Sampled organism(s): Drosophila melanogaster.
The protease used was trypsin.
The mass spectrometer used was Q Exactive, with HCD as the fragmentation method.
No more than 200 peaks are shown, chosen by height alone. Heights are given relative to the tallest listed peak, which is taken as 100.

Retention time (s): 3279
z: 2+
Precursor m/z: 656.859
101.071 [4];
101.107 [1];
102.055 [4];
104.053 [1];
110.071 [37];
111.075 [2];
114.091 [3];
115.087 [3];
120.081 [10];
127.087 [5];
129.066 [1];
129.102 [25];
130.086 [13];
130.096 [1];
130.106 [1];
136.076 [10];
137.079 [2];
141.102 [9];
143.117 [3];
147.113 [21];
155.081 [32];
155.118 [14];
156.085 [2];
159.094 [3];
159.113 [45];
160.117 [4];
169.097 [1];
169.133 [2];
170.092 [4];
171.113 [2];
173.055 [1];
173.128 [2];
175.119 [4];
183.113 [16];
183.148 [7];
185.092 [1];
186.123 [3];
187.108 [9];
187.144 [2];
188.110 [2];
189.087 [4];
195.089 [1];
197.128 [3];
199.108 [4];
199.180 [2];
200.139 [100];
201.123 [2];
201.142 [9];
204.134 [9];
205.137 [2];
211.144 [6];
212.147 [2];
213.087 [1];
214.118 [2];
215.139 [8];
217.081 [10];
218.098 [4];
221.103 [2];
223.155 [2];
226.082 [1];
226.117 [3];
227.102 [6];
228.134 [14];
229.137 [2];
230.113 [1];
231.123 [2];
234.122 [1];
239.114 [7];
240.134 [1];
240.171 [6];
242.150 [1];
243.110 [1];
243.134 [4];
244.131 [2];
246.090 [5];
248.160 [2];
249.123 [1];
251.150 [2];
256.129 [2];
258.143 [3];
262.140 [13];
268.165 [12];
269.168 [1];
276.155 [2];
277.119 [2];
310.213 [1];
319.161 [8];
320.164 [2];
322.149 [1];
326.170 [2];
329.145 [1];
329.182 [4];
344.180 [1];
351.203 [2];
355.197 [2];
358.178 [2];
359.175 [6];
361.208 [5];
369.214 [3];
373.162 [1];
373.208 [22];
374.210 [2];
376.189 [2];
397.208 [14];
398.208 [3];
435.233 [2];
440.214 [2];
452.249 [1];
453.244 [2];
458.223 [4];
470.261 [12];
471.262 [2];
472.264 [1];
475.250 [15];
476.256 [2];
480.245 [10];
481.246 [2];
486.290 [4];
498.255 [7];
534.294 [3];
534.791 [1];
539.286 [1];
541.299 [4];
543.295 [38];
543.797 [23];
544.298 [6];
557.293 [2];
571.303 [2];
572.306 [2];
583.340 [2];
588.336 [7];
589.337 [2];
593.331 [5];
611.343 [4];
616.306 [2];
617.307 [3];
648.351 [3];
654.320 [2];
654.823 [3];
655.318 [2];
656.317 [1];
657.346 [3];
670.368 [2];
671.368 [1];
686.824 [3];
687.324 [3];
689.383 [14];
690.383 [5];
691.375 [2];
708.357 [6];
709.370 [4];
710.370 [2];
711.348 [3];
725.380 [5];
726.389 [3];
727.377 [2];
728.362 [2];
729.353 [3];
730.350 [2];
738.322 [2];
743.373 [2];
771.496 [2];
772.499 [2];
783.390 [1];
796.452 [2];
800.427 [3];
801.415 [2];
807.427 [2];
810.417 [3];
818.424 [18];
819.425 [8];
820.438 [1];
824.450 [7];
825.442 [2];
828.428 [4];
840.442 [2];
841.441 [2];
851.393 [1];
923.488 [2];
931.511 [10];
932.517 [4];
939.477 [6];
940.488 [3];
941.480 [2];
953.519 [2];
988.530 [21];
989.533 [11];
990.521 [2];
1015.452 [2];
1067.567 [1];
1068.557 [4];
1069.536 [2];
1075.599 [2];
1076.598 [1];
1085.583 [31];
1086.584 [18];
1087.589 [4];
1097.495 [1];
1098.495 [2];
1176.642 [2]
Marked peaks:
| m/z | ion |
|---|---|
| 147.11 | y1+ |
| 262.14 | y2+ |
| 361.21 | y3+ |
| 475.25 | y4+ |
| 588.34 | y5+ |
| 689.38 | y6+ |
| 818.42 | y7+ |
| 931.51 | y8+ |
| 988.53 | y9+ |
| 1085.58 | y10+ |
| 543.30 | y10++ |
| 228.13 | b2+ |
| 725.38 | b7+ |
| 129.10 | y1-H2O+ |
| 130.09 | y1-NH3+ |
| 244.13 | y2-H2O+ |
| 344.18 | y3-NH3+ |
| 458.22 | y4-NH3+ |
| 571.30 | y5-NH3+ |
| 1067.57 | y10-H2O+ |
| 1068.56 | y10-NH3+ |
| 534.29 | y10-H2O++ |
| 708.36 | b7-NH3+ |
| 200.14 | a2+ |
| 648.35 | precursor-NH3++ |
| 127.09 | int(PG-CO) |
| 143.12 | int(GI-CO) |
| 155.08 | int(PG) |
| 171.11 | int(GI) |
| 183.15 | int(IP-CO) |
| 186.12 | int(NV-CO) |
| 187.14 | int(TI-CO) |
| 197.13 | int(TI-H2O) |
| 211.14 | int(IP) |
| 214.12 | int(NV) |
| 215.14 | int(TI) |
| 243.13 | int(IE) |
| 268.17 | int(IPG) |
| 329.15 | int(NVD) |
| 329.18 | int(TIN) |
| 397.21 | int(PGIE) |
| 498.26 | int(PGIET) |
| 611.34 | int(PGIETI) |
| 101.11 | Imm-K |
| 102.06 | Imm-E |
| 130.11 | y1-H2O+ isotope |
| 156.09 | int(PG) isotope |
| 201.14 | a2+ isotope |
| 212.15 | int(IP) isotope |
| 229.14 | b2+ isotope |
| 269.17 | int(IPG) isotope |
| 398.21 | int(PGIE) isotope |
| 476.26 | y4+ isotope |
| 534.79 | y10-H2O++ isotope |
| 543.80 | y10++ isotope |
| 544.30 | y10++ 2nd isotope |
| 589.34 | y5+ isotope |
| 690.38 | y6+ isotope |
| 726.39 | b7+ isotope |
| 819.43 | y7+ isotope |
| 932.52 | y8+ isotope |
| 989.53 | y9+ isotope |
| 1086.58 | y10+ isotope |
| 1087.59 | y10+ 2nd isotope |
Proposed peptide: NIPGIETINVDK, 0.99
Formula: C57H97N15O20
Theoretical neutral mass: 1311.7034 Da
Matched intensity: 54%
Bond coverage: 10 of 11
From protein: Large ribosomal subunit protein uL4 (RpL4, P09180)
Residues: 226-237
Neutral mass: 1311.703 Da